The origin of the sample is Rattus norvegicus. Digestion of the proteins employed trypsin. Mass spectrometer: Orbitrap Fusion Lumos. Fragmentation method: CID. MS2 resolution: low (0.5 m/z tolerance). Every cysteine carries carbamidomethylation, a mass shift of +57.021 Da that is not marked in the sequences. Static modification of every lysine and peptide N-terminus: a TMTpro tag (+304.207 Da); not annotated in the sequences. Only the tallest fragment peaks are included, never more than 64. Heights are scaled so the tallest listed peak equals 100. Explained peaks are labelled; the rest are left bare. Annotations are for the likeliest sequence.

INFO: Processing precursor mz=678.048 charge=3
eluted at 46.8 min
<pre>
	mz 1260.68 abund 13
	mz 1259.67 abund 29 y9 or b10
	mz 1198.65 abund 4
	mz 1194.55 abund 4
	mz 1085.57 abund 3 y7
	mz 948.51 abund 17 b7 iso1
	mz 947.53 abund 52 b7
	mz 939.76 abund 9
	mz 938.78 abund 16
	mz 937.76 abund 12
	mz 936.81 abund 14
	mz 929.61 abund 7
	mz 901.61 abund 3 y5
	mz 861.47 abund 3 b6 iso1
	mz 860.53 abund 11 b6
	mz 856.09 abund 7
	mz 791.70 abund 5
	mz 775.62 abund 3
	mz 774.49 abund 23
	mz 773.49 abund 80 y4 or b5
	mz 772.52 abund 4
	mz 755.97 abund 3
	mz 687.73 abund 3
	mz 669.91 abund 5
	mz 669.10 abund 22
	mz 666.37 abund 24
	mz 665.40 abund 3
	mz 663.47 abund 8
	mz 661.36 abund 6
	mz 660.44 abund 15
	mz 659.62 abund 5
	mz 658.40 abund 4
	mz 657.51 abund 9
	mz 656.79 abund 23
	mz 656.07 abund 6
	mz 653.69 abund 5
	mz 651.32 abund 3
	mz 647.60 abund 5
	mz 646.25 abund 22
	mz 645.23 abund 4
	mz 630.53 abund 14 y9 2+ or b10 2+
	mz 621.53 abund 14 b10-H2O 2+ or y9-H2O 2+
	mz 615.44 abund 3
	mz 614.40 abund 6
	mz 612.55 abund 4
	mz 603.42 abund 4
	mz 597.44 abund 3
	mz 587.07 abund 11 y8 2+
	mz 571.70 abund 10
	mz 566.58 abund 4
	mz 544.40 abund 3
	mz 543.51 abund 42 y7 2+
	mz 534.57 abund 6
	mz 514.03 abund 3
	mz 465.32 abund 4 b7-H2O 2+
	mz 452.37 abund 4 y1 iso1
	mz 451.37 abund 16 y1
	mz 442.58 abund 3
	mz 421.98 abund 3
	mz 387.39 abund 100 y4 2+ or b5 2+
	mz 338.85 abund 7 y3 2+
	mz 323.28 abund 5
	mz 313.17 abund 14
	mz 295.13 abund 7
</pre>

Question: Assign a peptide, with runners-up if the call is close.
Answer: GPSQVSSPSQPPQK
Chance of being right: 0.99
Next best: none in contention

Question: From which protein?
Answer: F-actin monooxygenase (Mical3, A0A8I6A4K7), residues 1349 to 1362.

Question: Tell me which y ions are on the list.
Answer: y1, y3, y5, y7 and y8.